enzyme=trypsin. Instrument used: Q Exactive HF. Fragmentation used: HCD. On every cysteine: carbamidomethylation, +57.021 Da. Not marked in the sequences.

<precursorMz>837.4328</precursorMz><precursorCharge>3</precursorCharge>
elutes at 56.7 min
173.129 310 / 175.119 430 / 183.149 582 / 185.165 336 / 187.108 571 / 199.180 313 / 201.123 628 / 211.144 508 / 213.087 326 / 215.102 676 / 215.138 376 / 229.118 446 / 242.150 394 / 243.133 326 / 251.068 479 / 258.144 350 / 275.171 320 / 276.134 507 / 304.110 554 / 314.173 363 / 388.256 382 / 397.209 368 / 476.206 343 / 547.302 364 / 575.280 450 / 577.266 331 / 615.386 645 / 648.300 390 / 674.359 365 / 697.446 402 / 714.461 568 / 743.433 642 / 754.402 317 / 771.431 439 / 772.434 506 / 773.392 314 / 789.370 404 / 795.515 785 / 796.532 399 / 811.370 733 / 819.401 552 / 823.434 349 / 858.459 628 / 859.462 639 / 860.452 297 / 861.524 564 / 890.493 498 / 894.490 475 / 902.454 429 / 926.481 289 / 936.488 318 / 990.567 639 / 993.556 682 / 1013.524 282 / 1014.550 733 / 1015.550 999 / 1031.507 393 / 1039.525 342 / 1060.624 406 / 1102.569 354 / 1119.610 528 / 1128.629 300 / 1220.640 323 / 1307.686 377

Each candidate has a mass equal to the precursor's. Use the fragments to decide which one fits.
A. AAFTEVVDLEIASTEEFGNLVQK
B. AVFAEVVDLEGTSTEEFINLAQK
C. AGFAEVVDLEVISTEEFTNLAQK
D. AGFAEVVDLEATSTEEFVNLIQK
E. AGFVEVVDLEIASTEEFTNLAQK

Candidate D.

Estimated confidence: fairly confident
Fragment annotation: y2 = 275.171 | y3 = 388.256 | y5 = 615.386 | y6 = 714.461 | y7 = 861.524 | y8 = 990.567 | y9 = 1119.610 | y10 = 1220.640 | y11 = 1307.686 | b3 = 276.134 | b5 = 476.206 | b6 = 575.280 | b7 = 674.359 | b8 = 789.370 | b9 = 902.454 | b10 = 1031.507 | y2-NH3 = 258.144 | y9-NH3 = 1102.569 | internal VVD = 314.173